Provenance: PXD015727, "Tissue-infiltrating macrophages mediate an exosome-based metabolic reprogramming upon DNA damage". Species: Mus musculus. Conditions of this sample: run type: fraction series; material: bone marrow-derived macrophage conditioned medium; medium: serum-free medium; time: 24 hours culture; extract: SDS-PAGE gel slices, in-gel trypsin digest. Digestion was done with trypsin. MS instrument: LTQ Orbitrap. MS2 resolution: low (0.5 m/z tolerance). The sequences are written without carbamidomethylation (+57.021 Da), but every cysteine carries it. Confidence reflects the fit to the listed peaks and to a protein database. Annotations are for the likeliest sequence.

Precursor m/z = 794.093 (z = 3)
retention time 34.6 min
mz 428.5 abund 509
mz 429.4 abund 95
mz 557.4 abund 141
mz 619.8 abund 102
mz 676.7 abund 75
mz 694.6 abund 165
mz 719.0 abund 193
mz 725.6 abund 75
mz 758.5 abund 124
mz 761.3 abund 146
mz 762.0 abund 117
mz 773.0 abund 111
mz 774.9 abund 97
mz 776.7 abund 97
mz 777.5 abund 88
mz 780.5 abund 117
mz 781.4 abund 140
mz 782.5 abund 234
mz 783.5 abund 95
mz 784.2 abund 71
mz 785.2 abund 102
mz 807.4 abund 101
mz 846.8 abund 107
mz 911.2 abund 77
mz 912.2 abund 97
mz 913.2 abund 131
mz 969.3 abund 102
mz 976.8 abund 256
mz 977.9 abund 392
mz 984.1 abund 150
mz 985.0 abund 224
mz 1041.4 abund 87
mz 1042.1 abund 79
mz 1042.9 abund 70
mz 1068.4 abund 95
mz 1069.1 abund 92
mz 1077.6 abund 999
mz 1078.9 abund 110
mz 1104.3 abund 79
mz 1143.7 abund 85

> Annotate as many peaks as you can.
y4 428.5
y5 +E 557.4
y6 +H 694.6
y7 +L 807.4
y11 2+ 619.8
y13 2+ +VL 725.6
y15 2+ +EL 846.8
y17 2+ +FK 984.1
y19 2+ +AD 1077.6
b10 1143.7
y19-H2O 2+ 1068.4
y4 isotope 429.4

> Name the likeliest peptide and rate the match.
- VKADFKELVLSNNDLHEPGVR (prob. 0.99)

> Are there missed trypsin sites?
2, on the C-terminal side of K2 and K6.

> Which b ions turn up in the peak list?
b10.

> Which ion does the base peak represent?
The m/z 1077.6 peak is y19 2+, meaning the last 19 residues (ADFKELVLSNNDLHEPGVR), charge 2+.